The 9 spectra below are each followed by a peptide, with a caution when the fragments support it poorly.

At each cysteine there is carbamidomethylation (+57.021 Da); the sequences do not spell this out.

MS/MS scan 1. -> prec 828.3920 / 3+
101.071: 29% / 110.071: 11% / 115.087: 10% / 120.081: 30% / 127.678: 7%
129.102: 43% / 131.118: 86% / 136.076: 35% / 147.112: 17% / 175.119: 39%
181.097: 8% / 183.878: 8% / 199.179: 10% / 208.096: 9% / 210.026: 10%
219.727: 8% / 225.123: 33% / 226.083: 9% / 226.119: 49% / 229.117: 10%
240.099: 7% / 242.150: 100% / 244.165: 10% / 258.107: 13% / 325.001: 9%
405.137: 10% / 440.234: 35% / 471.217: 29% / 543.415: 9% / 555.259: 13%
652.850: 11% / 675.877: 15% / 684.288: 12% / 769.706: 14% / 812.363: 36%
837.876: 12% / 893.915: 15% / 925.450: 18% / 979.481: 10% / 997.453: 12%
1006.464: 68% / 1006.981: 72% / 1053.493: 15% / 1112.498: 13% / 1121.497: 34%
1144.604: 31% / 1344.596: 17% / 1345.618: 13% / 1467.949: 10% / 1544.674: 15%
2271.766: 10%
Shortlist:
#1 LQNDPQLEAEYQQLQEDHQR with an M+1 precursor (prob. 0.40)
#2 LQNDPQLEAEYQ[Deamidated]QLQEDHQR (prob. 0.35)
#3 LQNDPQ[Deamidated]LEAEYQQLQEDHQR (prob. 0.05)
Marked peaks (top candidate):
  101.071 immonium Q
  110.071 immonium H
  136.076 immonium Y
  175.119 y1
  225.123 b2-NH3
  226.119 int. PQ
  242.150 b2
  258.107 int. QE
  440.234 y3
  471.217 b4
  555.259 y4
  812.363 y6
  893.915 y14++
  925.450 y7
  997.453 y16-H2O++
  1006.464 y16++
  1053.493 y8
  1112.498 y18-NH3++
  1121.497 b10-NH3
  1344.596 y10
  1544.674 y12

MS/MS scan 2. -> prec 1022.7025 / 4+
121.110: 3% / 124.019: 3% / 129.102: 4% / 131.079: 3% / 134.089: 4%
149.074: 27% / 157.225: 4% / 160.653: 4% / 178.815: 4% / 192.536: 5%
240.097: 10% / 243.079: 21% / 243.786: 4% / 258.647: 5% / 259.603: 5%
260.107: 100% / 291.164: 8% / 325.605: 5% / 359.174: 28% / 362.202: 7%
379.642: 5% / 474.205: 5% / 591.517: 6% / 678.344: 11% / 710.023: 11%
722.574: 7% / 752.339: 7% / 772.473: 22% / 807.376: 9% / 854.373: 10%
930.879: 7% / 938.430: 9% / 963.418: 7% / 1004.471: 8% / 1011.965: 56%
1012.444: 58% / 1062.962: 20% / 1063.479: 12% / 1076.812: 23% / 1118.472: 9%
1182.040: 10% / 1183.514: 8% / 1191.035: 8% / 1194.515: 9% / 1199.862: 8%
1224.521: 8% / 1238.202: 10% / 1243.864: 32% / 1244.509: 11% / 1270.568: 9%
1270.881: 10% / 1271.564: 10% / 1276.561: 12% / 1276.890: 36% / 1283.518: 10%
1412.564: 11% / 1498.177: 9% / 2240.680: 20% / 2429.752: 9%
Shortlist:
#1 MQVDQEEPHVEEQQQQTPAEN[Deamidated]KAESEEMETSQAGSK (prob. 0.45)
#2 MQVDQEEPHVEEQQQQTPAENKAESEEMETSQAGSK with an M+1 precursor (prob. 0.40)
Marked peaks (top candidate):
  129.102 y1-H2O
  243.079 b2-NH3
  260.107 b2
  291.164 y3
  359.174 b3
  362.202 y4
  474.205 b4
  678.344 y7
  807.376 y8
  854.373 b14++
  938.430 y9
  1012.444 y19++
  1062.962 y20++
  1076.812 y29+++
  1118.472 y21-NH3++
  1182.040 y22-H2O++
  1191.035 y22++
  1243.864 y33+++
  1276.890 y34+++
  1283.518 y12
  1412.564 y13

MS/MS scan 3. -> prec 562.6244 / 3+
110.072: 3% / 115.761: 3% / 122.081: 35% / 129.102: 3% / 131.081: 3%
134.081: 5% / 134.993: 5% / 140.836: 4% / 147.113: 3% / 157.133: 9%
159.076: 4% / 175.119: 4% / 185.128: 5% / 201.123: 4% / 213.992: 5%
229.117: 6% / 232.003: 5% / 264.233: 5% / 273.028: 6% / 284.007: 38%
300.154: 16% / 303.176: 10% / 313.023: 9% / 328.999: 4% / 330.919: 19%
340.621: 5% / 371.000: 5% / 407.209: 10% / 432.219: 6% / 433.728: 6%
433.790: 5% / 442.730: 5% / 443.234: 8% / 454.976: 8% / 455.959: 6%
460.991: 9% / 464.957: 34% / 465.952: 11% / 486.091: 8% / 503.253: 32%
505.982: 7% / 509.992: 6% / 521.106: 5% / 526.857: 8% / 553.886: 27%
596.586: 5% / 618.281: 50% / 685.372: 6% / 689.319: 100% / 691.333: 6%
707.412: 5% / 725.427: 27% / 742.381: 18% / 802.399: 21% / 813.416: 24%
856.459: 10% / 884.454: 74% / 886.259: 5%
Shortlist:
#1 GQRASLEAAIADAEQR (prob. 0.99)
Matched intensity: 54%
Stretches of unproven order: G1-E7
Marked peaks:
  131.081 int. AS-CO
  157.133 int. AI-CO
  159.076 int. AS
  175.119 y1
  185.128 int. AI
  201.123 int. SL
  300.154 int. IAD
  303.176 y2
  407.209 b8++
  432.219 y3
  433.728 b9-H2O++
  442.730 b9++
  443.234 int. QRAS
  503.253 y4
  618.281 y5
  689.319 y6
  742.381 b7
  802.399 y7
  813.416 b8
  856.459 a9
  884.454 b9

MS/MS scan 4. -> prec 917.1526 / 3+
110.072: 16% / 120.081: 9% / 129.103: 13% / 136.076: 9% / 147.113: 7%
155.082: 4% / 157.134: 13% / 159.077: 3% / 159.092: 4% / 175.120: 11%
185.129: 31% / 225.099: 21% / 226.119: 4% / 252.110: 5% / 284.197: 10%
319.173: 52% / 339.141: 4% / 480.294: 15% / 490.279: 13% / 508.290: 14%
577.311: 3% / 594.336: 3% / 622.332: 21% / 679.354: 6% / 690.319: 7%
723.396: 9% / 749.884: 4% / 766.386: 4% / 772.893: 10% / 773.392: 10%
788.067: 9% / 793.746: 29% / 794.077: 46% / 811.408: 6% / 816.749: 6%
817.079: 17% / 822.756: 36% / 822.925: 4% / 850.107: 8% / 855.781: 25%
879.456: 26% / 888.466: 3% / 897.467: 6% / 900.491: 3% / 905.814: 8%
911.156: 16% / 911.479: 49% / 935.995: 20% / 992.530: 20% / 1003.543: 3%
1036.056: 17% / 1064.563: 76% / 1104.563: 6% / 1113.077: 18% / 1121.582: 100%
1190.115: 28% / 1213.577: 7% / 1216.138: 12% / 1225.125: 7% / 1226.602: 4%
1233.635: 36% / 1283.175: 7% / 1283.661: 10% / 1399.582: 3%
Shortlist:
#1 ALVSHNGSLINVGSLLQRAEQQDSGR (prob. 0.90)
Matched intensity: 74%
Stretches of unproven order: A1-L2, I10-V12, G13-E20, Q21-D23, S24-G25
Marked peaks:
  110.072 immonium H
  157.134 a2
  175.120 y1
  185.129 b2
  225.099 int. SH
  252.110 int. HN
  284.197 b3
  319.173 y3
  339.141 int. SHN
  480.294 a5
  490.279 b5-H2O
  508.290 b5
  594.336 b12-H2O++
  622.332 b6
  679.354 b7
  690.319 y6
  723.396 b15-NH3++
  766.386 b8
  772.893 y14++
  773.392 y14++ isotope
  822.756 y23+++
  855.781 y24+++
  911.156 prec-H2O+++
  911.479 prec-NH3+++
  935.995 y17++
  992.530 y18++
  1036.056 y19++
  1064.563 y20++
  1113.077 y21-NH3++
  1121.582 y21++
  1190.115 y22++
  1216.138 b23++
  1225.125 y23-NH3++
  1233.635 y23++
  1283.175 y24++

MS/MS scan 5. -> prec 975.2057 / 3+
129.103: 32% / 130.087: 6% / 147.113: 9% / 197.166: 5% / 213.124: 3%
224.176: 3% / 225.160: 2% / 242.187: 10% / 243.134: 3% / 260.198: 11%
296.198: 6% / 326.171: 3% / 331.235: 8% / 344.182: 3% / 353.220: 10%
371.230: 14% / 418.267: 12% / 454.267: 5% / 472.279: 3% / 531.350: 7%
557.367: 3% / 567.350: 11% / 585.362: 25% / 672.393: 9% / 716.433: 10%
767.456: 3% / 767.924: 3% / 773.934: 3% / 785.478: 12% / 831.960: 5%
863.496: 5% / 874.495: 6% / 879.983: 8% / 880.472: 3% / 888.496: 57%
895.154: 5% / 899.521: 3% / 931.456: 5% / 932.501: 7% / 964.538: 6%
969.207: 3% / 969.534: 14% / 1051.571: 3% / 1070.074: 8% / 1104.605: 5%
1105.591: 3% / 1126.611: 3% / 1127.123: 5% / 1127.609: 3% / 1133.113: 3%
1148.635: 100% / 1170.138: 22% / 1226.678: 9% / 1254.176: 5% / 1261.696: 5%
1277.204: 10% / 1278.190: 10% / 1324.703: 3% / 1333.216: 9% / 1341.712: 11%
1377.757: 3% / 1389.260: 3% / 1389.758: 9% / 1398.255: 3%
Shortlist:
#1 KLETLSLNNNHLRELPSTFGQLSALK (prob. 0.99)
Matched intensity: 87%
Stretches of unproven order: H11-L12, R13-E14
Marked peaks:
  129.103 y1-H2O
  130.087 y1-NH3
  147.113 y1
  224.176 b2-H2O
  225.160 b2-NH3
  242.187 b2
  243.134 int. LE
  260.198 y2
  326.171 int. LET-H2O
  331.235 y3
  344.182 int. LET
  353.220 b3-H2O
  371.230 b3
  418.267 y4
  454.267 b4-H2O
  472.279 b4
  531.350 y5
  557.367 a5
  567.350 b5-H2O
  585.362 b5
  672.393 b6
  716.433 y7
  773.934 y14++
  785.478 b7
  831.960 b14++
  863.496 y8
  879.983 b15-NH3++
  888.496 b15++
  899.521 b8
  964.538 y9
  969.207 prec-H2O+++
  969.534 prec-NH3+++
  1051.571 y10
  1070.074 y19++
  1104.605 b19++
  1126.611 y20++
  1127.609 b10
  1133.113 b20++
  1148.635 y11
  1170.138 y21++
  1226.678 y22++
  1277.204 y23++
  1333.216 y24-NH3++
  1341.712 y24++
  1377.757 b12
  1389.260 b25++
  1389.758 y25-NH3++
  1398.255 y25++

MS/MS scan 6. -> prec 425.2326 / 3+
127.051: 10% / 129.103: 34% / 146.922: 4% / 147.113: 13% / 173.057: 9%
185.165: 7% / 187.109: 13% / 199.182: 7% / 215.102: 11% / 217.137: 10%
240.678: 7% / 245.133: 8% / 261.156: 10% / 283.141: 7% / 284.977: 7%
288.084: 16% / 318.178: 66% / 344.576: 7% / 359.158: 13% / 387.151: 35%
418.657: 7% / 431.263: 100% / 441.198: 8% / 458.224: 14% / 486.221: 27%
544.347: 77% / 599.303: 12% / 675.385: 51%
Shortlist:
#1 GDDVVIMLLGNK (prob. 0.99)
Matched intensity: 88%
Stretches of unproven order: G1-D2
Marked peaks:
  129.103 y1-H2O
  147.113 y1
  173.057 b2
  187.109 int. DV-CO
  215.102 int. DV
  217.137 int. IM-CO
  245.133 int. IM
  261.156 y2
  288.084 b3
  318.178 y3
  359.158 a4
  387.151 b4
  431.263 y4
  458.224 a5
  486.221 b5
  544.347 y5
  599.303 b6
  675.385 y6

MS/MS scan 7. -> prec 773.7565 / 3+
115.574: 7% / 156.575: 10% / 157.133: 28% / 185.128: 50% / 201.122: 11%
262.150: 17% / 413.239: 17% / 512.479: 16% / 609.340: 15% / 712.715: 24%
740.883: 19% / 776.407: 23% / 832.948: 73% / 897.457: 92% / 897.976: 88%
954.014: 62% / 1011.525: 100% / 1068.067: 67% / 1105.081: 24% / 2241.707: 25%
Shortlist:
#1 LALDIEIATYRKLLEGEESR (prob. 0.90)
Matched intensity: 59%
Stretches of unproven order: L1-A2, I5-E6, T9-E18, S19-R20
Marked peaks:
  157.133 a2
  185.128 b2
  262.150 y2
  413.239 b4
  740.883 y12++
  776.407 y13++
  832.948 y14++
  954.014 y16++
  1011.525 y17++
  1068.067 y18++

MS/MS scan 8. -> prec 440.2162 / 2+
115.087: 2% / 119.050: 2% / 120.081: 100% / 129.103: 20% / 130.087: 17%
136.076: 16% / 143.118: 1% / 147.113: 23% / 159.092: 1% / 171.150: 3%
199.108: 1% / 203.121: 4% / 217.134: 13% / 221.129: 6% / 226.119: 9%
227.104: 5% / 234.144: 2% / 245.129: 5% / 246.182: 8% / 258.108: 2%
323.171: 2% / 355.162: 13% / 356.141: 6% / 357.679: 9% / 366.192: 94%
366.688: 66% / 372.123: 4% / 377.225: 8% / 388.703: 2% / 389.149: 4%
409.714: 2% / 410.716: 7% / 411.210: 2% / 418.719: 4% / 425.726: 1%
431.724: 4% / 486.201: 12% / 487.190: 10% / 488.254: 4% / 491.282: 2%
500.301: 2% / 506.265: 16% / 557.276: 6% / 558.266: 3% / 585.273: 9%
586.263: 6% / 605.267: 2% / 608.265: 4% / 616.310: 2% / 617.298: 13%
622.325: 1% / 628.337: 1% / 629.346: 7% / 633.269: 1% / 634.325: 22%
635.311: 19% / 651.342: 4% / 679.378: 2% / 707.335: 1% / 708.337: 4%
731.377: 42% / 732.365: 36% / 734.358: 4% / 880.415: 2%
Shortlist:
#1 FPQEMVK with an M+1 precursor (prob. 0.45)
#2 FPQ[Deamidated]EMVK (prob. 0.45)
Marked peaks (top candidate):
  120.081 immonium F
  129.103 y1-H2O
  130.087 y1-NH3
  147.113 y1
  217.134 a2
  226.119 int. PQ
  245.129 b2
  246.182 y2
  258.108 int. QE
  355.162 int. PQE
  357.679 y6-NH3++
  366.192 y6++
  377.225 y3
  389.149 int. QEM
  486.201 int. PQEM
  488.254 y4-H2O
  506.265 y4
  585.273 int. PQEMV
  616.310 y5-H2O
  617.298 y5-NH3
  633.269 b5
  634.325 y5
  731.377 y6

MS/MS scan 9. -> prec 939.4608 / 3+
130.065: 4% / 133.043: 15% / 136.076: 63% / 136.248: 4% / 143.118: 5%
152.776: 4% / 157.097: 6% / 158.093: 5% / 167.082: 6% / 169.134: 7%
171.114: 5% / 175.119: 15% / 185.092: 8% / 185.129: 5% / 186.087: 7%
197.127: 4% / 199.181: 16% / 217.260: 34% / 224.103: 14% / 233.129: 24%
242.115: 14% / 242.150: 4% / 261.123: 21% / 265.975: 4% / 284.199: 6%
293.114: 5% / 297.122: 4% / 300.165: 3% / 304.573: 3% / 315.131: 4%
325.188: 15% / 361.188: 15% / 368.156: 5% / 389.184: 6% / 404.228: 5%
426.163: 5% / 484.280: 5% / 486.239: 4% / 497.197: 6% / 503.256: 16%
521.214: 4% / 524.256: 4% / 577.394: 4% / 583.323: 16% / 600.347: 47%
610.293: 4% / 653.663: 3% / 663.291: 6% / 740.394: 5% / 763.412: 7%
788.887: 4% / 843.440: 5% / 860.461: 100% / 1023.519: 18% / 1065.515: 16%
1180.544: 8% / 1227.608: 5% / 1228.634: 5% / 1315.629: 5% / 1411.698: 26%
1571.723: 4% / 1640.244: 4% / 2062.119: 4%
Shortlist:
#1 LLQEGQALEYVCPSGFYPYPVQTR with an M+1 precursor (prob. 0.90)
Matched intensity: 76%
Stretches of unproven order: L1-E4, G5-A7, L8-V11, P13-S14, G15-F16, P20-V21, Q22-T23
Marked peaks:
  133.043 immonium C(cam)
  136.076 immonium Y
  157.097 int. PS-CO
  158.093 y1-NH3
  167.082 int. PS-H2O
  169.134 int. PV-CO
  175.119 y1
  185.092 int. PS
  185.129 int. AL
  186.087 int. GQ
  197.127 int. PV
  199.181 a2
  224.103 int. PSG-H2O
  233.129 int. YP-CO
  242.115 int. PSG
  242.150 int. LQ
  261.123 int. YP
  293.114 int. EY
  315.131 int. QEG
  325.188 int. PVQ
  389.184 int. PSGF
  404.228 y3
  484.280 b4
  503.256 y8-H2O++
  583.323 y5-NH3
  600.347 y5
  740.394 b7
  763.412 y6
  843.440 y7-NH3
  860.461 y7
  1023.519 y8
  1065.515 y18-NH3++
  1227.608 y10
  1411.698 y12
  1571.723 y13

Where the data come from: The sample is from Homo sapiens. The proteins were cleaved with trypsin. Fragmentation used: HCD.